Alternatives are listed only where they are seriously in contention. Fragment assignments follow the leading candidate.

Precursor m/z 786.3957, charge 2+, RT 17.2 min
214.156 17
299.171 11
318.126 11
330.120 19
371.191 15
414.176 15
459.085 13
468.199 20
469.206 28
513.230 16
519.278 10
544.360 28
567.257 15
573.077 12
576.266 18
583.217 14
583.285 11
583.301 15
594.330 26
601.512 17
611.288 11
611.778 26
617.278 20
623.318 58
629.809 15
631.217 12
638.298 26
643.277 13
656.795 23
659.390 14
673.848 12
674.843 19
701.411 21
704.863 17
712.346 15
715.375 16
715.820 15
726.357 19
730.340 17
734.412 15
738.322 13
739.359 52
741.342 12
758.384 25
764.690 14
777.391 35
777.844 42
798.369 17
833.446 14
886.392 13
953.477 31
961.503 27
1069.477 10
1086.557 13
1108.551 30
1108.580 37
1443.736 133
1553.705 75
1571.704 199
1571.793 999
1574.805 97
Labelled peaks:
y4	544.360
y5 +D	659.390
y7 +SS	833.446
y8 +Q	961.503
y9 +F	1108.580
y10 2+ +H	623.318
y11 2+ +T	673.848
y12 +P	1443.736
b6	611.288
b7 +Q	739.359
a6	583.301
precursor-H2O 2+	777.391
precursor	1571.793
Candidate peptides:
- GAPTHFQSSDQIKR | high
Calculated monoisotopic mass: 1570.7852 Da
Precursor mass error: -5.3 ppm
Share of listed intensity explained: 55%
Bonds covered: 8 of 13
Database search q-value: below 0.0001
Source protein: Glutathione-dependent formaldehyde-activating enzyme (CCNA_03797, A0A0H3CE42)
Position in protein: 55-68
Species: Caulobacter vibrioides
Neutral mass: 1570.777 Da
Order taken from the database: G1-A2, Q11-R14

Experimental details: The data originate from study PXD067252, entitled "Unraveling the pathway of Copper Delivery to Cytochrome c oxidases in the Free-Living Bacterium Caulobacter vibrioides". Species: Caulobacter vibrioides NA1000. Sample conditions: strain: NA1000; material: whole cells. Proteins were proteolysed with trypsin. Mass spectrometer: timsTOF Pro.